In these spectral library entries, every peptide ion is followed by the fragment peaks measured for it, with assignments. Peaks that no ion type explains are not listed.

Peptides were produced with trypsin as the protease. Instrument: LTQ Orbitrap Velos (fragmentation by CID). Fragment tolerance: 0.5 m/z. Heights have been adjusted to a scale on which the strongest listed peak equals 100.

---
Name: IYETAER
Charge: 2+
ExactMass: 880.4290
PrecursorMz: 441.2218
productMz: [768.4, 606.3, 605.3, 587.3, 507.1, 477.2, 476.3, 432.3, 406.2, 384.6, 375.3, 304.1, 294.1, 277.1, 249.1, 136.0]
i: [13, 4, 100, 5, 5, 1, 19, 33, 9, 2, 5, 3, 2, 28, 35, 4]
ion: ["y6", "y5 13C", "y5", "y5-H2O", "b4", "y4 13C", "y4", "precursor-H2O++", "b3", "y6++", "y3", "y2", "y5-H2O++", "b2", "a2", "immonium Y"]
Match probability: 0.99